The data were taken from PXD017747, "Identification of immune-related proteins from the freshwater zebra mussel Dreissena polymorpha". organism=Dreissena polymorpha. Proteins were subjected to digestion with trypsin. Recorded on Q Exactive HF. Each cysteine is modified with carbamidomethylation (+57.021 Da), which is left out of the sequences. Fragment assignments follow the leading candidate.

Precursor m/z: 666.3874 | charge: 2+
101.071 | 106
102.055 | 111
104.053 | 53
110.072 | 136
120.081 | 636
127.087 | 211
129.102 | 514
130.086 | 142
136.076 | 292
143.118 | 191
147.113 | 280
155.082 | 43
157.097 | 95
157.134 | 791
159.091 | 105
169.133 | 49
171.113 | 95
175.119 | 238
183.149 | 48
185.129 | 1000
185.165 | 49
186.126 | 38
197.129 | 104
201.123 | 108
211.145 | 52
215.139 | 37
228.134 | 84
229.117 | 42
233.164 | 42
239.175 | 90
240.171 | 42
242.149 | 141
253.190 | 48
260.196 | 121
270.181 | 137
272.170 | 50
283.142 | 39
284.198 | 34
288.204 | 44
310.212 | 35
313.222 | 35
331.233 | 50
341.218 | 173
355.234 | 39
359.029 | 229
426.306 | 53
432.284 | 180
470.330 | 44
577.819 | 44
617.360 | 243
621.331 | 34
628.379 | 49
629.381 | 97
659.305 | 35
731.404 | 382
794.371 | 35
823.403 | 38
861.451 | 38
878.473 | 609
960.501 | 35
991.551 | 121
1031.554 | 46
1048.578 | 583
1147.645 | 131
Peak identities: 185.129 (b2), 157.134 (a2), 120.081 (imm. F), 878.473 (y8), 1048.578 (y10), 129.102 (y1-H2O), 731.404 (y7), 147.113 (y1), 617.360 (y6), 143.118 (int GL-CO), 432.284 (y4), 341.218 (b4), 130.086 (y1-NH3), 270.181 (int LVG), 1147.645 (y11), 991.551 (y9), 260.196 (y2), 101.071 (imm. Q), 171.113 (int GL), 157.097 (int VG), 331.233 (y3), 1031.554 (y10-NH3), 861.451 (y8-NH3), 313.222 (y3-H2O), 284.198 (b3)
ID: ALVGLFNGQTALK
Conf.: firm, 99%
Modified residues: none; Monoisotopic mass: 1330.7609 Da; Precursor mass error: -0.5 ppm; Explained intensity: 69%